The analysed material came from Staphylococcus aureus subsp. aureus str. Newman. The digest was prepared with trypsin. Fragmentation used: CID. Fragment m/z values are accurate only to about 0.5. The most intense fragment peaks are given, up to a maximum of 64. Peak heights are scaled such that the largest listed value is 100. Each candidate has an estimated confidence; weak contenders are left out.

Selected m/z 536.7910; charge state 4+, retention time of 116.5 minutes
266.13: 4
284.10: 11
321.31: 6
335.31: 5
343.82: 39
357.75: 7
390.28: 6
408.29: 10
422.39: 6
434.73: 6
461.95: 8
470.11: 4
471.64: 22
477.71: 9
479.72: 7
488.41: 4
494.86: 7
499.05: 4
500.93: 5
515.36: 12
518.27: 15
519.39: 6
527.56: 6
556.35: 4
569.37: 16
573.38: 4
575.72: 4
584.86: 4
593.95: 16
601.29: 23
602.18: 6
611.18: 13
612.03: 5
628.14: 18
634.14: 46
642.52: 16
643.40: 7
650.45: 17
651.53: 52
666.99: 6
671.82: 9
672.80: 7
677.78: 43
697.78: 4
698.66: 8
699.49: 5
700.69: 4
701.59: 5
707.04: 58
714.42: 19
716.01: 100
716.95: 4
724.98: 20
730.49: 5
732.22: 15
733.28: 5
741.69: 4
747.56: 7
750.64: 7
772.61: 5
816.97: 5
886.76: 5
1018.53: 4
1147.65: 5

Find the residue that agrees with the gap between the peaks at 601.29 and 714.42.
The residue matching the gap of 113.13 is leucine or isoleucine (L/I), residue mass 113.08.

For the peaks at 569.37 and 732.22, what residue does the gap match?
The observed gap, 162.85, agrees with the residue mass of tyrosine (Y), 163.06.

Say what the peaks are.
y2-H2O: 266.13
y2: 284.10
b12^3 or y12-H2O^3: 471.64
y12^3: 477.71
b8^2: 479.72
y13^3: 515.36
y5: 569.37
y10^2: 593.95
b5: 601.29
b5 M+1: 602.18
y16^3: 634.14
y11-H2O^2: 642.52
b11^2: 650.45
y11^2: 651.53
y17^3: 677.78
b12^2: 707.04
b6: 714.42
y12^2: 716.01
y6: 732.22
y6 M+1: 733.28
y13^2: 772.61
b14^2: 816.97

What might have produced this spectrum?
LMKDIIEDVNKIYGLDHK, 99%

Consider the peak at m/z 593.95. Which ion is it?
m/z 593.95, ion y10^2, the last 10 residues (VNKIYGLDHK), charge 2+.

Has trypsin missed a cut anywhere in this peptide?
Number missed: 2, directly after K3 and K11.

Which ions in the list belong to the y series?
y2, y5, y6, y10, y11, y12, y13, y16 and y17.